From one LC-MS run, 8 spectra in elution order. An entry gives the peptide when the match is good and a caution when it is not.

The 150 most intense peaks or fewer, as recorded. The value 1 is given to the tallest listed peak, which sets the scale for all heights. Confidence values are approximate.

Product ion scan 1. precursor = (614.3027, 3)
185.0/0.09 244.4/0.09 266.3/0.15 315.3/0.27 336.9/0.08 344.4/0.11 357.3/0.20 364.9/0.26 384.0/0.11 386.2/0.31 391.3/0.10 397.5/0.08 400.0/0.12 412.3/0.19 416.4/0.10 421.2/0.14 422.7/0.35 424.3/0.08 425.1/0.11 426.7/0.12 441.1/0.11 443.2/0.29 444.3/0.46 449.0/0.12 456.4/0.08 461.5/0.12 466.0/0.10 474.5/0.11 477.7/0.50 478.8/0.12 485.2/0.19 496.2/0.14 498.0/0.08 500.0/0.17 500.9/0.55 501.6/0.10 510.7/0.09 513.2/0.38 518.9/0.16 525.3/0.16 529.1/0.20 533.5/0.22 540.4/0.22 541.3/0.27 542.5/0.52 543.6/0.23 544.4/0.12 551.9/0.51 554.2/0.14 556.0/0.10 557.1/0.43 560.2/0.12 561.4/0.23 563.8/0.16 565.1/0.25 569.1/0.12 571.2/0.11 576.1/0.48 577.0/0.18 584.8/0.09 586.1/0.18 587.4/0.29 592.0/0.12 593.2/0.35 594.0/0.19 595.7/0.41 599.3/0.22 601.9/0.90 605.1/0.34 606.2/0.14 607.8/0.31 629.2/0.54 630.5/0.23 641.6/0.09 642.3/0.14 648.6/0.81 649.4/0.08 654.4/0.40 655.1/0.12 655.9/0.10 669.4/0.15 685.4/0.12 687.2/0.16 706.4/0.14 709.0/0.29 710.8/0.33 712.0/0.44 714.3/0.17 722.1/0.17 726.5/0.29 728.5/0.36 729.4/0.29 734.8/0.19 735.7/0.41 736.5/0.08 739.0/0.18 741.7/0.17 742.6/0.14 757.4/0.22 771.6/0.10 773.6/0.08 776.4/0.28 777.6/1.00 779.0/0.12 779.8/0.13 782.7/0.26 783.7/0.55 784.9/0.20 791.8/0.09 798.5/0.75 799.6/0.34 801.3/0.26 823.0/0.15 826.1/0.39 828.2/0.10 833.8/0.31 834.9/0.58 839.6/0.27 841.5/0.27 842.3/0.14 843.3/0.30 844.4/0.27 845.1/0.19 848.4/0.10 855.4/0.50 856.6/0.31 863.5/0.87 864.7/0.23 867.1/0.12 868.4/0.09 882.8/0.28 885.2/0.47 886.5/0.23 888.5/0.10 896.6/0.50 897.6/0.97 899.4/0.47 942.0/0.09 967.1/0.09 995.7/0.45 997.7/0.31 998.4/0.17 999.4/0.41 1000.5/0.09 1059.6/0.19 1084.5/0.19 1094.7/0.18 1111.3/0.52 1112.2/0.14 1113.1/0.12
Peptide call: ELGGLC[+57.0215]VIGTERHES[+27.9949]R (less likely)
Ion assignments:
500.9 b10++
557.1 y9++
712.0 b13++
771.6 y13++
776.4 b14++
833.8 b15++
899.4 b9
999.4 y8

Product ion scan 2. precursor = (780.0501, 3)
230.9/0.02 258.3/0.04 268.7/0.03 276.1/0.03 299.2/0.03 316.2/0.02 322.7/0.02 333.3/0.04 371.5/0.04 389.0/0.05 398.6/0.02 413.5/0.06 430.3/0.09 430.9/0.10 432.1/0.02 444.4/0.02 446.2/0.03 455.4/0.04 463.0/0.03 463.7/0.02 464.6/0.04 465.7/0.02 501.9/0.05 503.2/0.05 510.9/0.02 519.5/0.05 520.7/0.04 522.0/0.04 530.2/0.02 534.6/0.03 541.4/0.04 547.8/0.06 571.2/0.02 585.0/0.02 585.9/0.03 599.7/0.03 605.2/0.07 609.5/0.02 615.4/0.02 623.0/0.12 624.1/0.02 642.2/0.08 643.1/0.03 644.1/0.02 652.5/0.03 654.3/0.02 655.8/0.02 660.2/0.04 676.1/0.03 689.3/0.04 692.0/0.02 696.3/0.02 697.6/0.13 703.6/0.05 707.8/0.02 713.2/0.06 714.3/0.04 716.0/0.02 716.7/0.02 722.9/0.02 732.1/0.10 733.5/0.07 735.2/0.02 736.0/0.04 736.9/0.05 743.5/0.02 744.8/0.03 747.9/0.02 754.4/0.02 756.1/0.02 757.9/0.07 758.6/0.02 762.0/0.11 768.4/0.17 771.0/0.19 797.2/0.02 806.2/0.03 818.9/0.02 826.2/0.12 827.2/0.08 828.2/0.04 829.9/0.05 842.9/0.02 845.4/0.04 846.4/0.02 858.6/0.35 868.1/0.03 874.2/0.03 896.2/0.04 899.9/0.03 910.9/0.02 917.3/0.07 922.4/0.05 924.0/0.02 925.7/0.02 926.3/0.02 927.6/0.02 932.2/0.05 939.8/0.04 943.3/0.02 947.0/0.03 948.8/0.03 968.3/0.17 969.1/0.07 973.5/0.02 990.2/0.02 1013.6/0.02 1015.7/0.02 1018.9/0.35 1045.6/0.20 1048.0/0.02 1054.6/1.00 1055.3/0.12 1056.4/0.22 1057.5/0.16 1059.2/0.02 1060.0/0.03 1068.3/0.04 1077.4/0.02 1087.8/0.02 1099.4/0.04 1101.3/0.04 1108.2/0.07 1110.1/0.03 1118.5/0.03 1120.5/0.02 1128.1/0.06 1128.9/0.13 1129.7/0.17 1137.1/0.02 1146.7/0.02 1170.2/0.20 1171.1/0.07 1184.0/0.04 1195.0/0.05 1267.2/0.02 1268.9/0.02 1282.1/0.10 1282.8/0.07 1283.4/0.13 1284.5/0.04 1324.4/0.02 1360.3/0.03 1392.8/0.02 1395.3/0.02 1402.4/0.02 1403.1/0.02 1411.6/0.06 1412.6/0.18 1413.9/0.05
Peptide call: TEATGYGLVYYTQEMLKAN[+0.9840]GK (highly likely)
Ion assignments:
230.9 b2
623.0 b6
624.1 b6 isotope
642.2 y11++
762.0 y7
858.6 y15++
968.3 y17++
1018.9 y18++
1045.6 y19-H2O++
1054.6 y19++
1055.3 b10
1120.5 y10
1283.4 y11
1284.5 y11 isotope

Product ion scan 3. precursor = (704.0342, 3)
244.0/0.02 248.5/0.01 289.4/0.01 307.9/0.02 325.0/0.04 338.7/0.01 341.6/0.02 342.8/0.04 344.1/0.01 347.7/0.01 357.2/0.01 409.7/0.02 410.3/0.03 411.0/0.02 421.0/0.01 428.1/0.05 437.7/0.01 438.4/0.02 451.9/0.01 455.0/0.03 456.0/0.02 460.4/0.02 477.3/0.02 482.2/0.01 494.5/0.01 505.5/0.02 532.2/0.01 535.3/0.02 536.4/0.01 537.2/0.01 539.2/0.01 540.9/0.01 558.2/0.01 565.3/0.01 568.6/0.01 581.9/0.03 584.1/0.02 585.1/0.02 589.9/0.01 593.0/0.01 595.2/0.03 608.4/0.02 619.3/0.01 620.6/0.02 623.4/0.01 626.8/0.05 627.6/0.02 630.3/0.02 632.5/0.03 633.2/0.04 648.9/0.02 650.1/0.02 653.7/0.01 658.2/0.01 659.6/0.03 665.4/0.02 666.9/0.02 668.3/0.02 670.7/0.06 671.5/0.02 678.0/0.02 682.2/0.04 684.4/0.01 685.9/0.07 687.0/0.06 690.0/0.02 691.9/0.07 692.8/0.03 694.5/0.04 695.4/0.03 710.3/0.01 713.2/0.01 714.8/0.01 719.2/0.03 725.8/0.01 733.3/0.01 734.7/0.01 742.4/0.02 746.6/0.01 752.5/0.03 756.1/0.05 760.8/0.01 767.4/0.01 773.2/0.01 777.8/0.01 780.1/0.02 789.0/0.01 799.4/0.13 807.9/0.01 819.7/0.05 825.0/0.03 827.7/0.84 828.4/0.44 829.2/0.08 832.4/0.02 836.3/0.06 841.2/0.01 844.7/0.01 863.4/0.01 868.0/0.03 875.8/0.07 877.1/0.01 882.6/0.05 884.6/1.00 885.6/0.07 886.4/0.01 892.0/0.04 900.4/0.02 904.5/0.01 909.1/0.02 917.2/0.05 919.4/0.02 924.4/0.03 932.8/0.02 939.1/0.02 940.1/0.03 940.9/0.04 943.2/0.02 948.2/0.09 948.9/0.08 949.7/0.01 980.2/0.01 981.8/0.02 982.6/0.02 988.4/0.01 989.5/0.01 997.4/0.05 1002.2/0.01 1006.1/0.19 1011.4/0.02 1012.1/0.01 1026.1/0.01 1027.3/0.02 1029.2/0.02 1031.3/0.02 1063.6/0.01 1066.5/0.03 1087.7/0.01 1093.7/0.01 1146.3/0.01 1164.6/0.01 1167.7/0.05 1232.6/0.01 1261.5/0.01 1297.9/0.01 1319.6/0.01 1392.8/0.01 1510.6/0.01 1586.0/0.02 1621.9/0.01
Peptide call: VN[+0.9840]QIGSLTETFEAIEMAKK (about even) or VNQ[+0.9840]IGSLTETFEAIEMAKK (about even)
Same sequence; the site is what is uncertain.
Ion assignments under the best match:
756.1 y13++
799.4 y14++
827.7 y15++
884.6 y16++
948.2 y17++
1006.1 y18++
1066.5 y9
1167.7 y10

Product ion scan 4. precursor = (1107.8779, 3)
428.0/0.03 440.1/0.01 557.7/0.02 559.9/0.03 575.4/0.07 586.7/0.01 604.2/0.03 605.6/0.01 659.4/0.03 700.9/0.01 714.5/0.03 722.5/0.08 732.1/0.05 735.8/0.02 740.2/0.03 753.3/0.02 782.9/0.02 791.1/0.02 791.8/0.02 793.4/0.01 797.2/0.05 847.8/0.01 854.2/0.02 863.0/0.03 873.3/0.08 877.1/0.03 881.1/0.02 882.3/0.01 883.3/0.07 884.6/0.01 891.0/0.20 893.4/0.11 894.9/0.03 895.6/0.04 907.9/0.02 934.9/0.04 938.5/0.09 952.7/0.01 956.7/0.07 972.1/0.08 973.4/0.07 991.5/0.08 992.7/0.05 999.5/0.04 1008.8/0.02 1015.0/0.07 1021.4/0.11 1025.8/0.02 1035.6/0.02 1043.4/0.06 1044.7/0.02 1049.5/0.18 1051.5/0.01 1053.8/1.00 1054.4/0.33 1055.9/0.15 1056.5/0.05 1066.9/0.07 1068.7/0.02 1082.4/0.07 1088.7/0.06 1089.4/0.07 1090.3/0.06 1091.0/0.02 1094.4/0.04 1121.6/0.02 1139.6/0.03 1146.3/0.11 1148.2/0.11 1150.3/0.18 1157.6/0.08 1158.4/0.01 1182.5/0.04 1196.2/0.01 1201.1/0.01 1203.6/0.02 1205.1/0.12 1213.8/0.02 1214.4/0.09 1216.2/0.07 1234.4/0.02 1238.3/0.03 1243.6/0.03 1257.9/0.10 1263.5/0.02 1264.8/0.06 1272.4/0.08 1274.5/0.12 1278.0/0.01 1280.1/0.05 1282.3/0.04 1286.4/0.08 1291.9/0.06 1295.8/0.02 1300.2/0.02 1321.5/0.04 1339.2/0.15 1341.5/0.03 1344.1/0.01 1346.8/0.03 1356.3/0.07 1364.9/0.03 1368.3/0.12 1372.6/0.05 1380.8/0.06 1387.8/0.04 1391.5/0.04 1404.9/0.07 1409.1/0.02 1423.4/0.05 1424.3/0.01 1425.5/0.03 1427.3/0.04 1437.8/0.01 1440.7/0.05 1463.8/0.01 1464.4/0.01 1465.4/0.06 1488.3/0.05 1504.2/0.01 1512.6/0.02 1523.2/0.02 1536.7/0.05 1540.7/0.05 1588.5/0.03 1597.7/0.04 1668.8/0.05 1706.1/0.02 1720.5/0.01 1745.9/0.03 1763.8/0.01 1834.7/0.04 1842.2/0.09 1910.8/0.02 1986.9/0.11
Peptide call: GTQSTSGLYLNGFTIGSTGVNDASAEAFGLETR (highly likely)
Ion assignments:
575.4 y5
722.5 y6
863.0 y17++
893.4 b18++
991.5 b10-NH3
992.7 b10-NH3 isotope
1157.6 y23++
1205.1 y24-H2O++
1214.4 y24++
1536.7 y15
1540.7 b15
1597.7 b16

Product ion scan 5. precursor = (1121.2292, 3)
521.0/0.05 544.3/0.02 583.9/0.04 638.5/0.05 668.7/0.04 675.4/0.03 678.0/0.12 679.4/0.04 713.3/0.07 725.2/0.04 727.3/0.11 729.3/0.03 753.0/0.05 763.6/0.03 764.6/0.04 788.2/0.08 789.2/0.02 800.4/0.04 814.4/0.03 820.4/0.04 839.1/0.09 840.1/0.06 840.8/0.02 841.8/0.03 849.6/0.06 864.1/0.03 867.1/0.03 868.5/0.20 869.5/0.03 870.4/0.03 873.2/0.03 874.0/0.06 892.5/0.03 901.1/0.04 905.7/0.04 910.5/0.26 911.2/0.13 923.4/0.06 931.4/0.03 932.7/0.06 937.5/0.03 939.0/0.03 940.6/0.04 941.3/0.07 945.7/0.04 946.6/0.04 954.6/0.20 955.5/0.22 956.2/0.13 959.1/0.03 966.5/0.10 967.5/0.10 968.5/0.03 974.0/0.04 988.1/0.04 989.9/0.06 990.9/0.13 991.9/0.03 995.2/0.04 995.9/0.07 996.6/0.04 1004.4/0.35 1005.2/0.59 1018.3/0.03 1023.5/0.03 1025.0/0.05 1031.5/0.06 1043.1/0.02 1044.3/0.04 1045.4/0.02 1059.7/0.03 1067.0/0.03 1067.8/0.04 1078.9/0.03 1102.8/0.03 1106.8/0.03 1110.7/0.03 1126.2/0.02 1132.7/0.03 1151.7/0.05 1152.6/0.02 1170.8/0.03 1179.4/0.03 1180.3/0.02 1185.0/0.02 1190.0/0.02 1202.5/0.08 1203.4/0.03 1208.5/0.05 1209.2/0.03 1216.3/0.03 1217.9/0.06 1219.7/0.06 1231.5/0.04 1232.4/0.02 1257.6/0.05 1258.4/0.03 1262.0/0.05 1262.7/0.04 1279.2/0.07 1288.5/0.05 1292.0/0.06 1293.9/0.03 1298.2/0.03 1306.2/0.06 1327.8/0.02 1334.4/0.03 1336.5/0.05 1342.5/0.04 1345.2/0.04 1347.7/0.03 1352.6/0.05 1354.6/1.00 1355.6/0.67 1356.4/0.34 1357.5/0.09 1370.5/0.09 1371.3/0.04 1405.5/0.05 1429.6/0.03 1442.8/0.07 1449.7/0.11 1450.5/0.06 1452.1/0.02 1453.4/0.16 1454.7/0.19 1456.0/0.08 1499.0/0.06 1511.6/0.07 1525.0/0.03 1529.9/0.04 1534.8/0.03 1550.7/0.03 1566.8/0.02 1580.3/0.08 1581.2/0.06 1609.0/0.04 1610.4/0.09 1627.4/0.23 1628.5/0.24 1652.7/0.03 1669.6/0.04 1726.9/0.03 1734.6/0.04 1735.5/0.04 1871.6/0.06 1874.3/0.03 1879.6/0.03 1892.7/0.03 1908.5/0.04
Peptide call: YGEN[+0.9840]GHQTATFYQEPLAVPFSIASAVQLHGK (about even) or YGENGHQ[+0.9840]TATFYQEPLAVPFSIASAVQLHGK (less likely) or YGENGHQTATFYQ[+0.9840]EPLAVPFSIASAVQLHGK (less likely)
Same sequence; the site is what is uncertain.
Ion assignments under the best match:
678.0 y13++
727.3 y14++
839.1 y8
840.1 y8 isotope
868.5 y17++
910.5 y9 or b16-H2O++
954.6 b17++
959.1 b9
966.5 y27+++
1004.4 b18++
1005.2 y28+++ or y10-H2O
1023.5 y10
1257.6 y12
1258.4 y12 isotope
1354.6 y13
1355.6 y13 isotope
1370.5 b12
1449.7 y27++
1453.4 y14
1454.7 b27++
1610.4 b14-NH3
1627.4 b14
1628.5 b14 isotope

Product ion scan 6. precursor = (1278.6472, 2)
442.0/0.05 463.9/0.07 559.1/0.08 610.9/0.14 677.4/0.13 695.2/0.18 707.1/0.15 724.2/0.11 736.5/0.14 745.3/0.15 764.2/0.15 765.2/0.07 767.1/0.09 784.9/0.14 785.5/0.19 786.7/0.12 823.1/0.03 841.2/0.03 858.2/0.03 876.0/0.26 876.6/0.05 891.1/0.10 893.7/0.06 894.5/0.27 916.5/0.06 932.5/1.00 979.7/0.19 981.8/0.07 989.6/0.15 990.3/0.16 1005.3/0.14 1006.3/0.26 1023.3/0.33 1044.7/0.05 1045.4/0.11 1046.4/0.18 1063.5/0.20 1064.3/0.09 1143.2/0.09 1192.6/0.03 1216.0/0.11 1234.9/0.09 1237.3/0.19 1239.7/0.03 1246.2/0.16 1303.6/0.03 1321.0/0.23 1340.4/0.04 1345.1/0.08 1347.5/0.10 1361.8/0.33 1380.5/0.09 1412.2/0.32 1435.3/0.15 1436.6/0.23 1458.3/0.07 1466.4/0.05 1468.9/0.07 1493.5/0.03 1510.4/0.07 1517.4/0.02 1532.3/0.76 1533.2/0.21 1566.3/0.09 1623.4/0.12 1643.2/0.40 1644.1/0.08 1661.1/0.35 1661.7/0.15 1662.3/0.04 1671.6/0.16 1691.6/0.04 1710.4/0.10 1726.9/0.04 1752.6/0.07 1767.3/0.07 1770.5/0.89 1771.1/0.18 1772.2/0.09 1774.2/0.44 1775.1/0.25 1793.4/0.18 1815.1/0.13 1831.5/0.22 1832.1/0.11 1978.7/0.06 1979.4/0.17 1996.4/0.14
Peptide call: INTTFFGIEPDQFLM[+15.9949]PEIIEGK with an M+1 precursor (almost certain)
Ion assignments:
559.1 b5-H2O or y5
724.2 b6
764.2 b7-NH3
765.2 b7-NH3 isotope
767.1 y13++
785.5 y7
786.7 y7 isotope
876.6 b8-H2O
894.5 b8
916.5 y16++
932.5 y8
990.3 y17++
1005.3 b9-H2O
1006.3 b9-NH3
1023.3 b9
1045.4 y9
1063.5 y18++
1192.6 y10
1303.6 y11-NH3
1661.7 y14
1832.1 y16

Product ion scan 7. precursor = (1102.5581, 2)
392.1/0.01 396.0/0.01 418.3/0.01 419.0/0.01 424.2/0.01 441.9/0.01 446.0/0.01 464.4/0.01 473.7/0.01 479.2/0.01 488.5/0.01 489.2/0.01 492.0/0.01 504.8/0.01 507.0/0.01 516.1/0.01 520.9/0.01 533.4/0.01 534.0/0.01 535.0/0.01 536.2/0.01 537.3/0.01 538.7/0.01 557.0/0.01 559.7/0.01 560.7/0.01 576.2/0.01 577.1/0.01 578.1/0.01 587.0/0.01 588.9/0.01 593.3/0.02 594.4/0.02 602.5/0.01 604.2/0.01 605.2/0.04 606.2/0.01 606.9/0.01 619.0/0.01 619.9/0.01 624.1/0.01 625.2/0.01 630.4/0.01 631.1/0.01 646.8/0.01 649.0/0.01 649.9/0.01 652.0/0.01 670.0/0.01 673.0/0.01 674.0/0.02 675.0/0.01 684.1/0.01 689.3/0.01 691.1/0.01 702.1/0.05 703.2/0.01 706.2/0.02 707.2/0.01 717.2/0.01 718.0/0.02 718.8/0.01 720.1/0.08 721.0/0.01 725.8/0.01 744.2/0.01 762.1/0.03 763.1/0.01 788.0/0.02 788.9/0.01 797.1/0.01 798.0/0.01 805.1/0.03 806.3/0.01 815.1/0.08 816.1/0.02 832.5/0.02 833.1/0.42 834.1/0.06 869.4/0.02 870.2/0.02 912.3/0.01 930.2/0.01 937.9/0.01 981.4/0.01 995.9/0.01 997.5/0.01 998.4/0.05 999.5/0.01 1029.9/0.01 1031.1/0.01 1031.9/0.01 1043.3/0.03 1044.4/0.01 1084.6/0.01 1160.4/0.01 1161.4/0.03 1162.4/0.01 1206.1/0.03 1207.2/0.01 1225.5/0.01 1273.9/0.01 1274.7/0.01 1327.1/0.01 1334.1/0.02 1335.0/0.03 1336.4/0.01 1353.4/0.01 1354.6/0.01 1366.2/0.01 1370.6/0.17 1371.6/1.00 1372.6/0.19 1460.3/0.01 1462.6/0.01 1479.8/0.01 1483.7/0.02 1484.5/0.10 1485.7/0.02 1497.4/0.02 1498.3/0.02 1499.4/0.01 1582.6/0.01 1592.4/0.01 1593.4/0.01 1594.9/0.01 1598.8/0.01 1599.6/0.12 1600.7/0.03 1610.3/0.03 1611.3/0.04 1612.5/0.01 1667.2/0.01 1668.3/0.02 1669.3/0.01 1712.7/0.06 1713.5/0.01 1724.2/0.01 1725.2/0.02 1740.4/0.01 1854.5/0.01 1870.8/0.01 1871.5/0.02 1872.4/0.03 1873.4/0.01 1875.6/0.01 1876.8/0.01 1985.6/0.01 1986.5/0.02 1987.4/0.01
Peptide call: AAADYLDIPLYQYLGGFN[+0.9840]AK (highly likely) or AAADYLDIPLYQ[+0.9840]YLGGFNAK (less likely)
Same sequence; the site is what is uncertain.
Ion assignments under the best match:
605.2 b6
606.2 b6 isotope
702.1 b7-H2O
703.2 b7-H2O isotope
720.1 b7
721.0 b7 isotope
805.1 a8
815.1 b8-H2O
816.1 b8-H2O isotope
833.1 b8
834.1 b8 isotope
998.4 y9
999.5 y9 isotope
1043.3 b10
1044.4 b10 isotope
1161.4 y10
1162.4 y10 isotope
1371.6 y12
1372.6 y12 isotope
1484.5 y13
1485.7 y13 isotope
1497.4 b13
1498.3 b13 isotope
1599.6 y14
1600.7 y14 isotope
1712.7 y15
1713.5 y15 isotope
1871.5 b17
1872.4 b17 isotope

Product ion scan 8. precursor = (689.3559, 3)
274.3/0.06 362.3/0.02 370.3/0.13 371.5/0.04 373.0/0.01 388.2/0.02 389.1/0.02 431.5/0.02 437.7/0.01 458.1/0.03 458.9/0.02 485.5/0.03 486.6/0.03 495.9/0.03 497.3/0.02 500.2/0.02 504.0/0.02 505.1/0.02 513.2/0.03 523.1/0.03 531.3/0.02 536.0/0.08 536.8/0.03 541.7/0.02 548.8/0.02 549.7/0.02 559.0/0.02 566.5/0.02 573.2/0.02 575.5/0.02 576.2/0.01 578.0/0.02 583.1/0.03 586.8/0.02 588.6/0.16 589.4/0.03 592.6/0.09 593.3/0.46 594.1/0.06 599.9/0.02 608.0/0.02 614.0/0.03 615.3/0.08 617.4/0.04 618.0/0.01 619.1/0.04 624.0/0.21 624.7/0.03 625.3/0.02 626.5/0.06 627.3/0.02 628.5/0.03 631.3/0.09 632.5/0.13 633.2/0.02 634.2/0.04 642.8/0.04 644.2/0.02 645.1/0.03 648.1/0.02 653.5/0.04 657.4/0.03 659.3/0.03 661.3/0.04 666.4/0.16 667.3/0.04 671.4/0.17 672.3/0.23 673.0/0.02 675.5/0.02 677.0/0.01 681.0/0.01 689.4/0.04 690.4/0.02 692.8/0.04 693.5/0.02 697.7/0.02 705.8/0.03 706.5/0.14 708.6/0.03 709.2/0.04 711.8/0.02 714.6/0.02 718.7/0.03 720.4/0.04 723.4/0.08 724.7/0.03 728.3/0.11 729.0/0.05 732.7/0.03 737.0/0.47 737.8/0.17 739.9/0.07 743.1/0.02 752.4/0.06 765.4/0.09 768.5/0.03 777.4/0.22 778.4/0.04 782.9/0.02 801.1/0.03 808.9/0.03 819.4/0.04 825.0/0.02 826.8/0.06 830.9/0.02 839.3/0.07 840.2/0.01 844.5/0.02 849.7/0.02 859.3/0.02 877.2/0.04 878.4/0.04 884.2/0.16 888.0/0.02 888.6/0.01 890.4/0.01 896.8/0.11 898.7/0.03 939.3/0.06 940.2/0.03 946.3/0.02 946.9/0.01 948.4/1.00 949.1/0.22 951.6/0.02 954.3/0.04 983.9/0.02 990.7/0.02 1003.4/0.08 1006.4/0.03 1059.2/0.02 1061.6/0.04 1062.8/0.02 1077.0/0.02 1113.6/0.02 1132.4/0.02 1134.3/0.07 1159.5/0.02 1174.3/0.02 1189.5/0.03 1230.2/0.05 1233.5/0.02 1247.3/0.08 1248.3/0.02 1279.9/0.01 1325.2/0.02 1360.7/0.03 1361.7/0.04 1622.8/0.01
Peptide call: AVENVNDIIADAILGFDVR with a sodium ion in place of a proton (+21.982 Da) (unlocalised) (highly likely)
Ion assignments:
513.2 b5
536.0 y4
536.8 y4 isotope
588.6 b11++
593.3 y5
594.1 y5 isotope
615.3 b12-H2O++
624.0 b12++
672.3 b13-H2O++ or b13-NH3++
706.5 y6
720.4 y13++
728.3 b14-H2O++
737.0 b14++
777.4 y14++
819.4 y7
859.3 b8-H2O
877.2 b8
884.2 y16++
896.8 b17++
948.4 y17++
1189.5 y11
1360.7 b13

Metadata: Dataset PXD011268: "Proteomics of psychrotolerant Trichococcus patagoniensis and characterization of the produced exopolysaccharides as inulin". The sample was prepared from Trichococcus patagoniensis. Sample details: strain: DSM 18806T; material: cells; treatment: growth at 30 °C; extract: French press lysate, in-gel tryptic digest; fraction: gel slice b. The peptides come from proteins digested with trypsin. Precursors were fragmented using CID; instrument: LTQ Orbitrap. MS2 resolution: low (0.5 m/z tolerance).